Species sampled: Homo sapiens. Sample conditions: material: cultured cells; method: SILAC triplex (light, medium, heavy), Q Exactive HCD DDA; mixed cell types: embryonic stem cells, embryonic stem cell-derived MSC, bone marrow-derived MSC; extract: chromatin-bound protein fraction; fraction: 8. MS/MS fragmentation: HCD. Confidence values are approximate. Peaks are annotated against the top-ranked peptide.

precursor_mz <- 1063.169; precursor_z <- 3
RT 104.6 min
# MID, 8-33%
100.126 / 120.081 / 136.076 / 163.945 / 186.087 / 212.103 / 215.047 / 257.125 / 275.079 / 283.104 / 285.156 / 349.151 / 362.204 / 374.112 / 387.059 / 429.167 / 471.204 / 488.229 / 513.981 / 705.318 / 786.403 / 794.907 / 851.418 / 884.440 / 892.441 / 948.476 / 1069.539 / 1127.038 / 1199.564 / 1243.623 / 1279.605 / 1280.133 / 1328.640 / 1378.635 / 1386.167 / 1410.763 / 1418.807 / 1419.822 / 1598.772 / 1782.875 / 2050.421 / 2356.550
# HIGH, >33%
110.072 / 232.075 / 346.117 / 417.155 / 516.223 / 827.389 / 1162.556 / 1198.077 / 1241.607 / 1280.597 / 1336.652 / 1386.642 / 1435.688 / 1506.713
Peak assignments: 110.07 (Imm-H), 120.08 (Imm-F), 136.08 (Imm-Y), 186.09 (internal NA), 232.08 (b2), 275.08 (internal C[Carbamidomethyl]N), 285.16 (internal NAV), 346.12 (b3), 349.15 (internal NYA), 362.20 (y3), 417.16 (b4), 488.23 (a5), 516.22 (b5), 827.39 (y7), 948.48 (y17^2), 1069.54 (y19^2), 1127.04 (y20^2), 1162.56 (y21^2), 1198.08 (y22^2), 1241.61 (y11), 1279.61 (y23^2), 1336.65 (y24^2), 1386.17 (y25^2), 1435.69 (y13), 1506.71 (y14), 1782.88 (y16)
Matches:
  AC[Carbamidomethyl]NAVNYAADNQIYIAGHPAFVNYSTSQK (very strong)
Modified residues: carbamidomethylation on C2
Elemental formula: C140H207N39O45S
Explained intensity: 65%
Cleavages seen: 16 of 28
Source protein: Heterogeneous nuclear ribonucleoprotein L (HNRNPL, P14866)
Protein's organism: Homo sapiens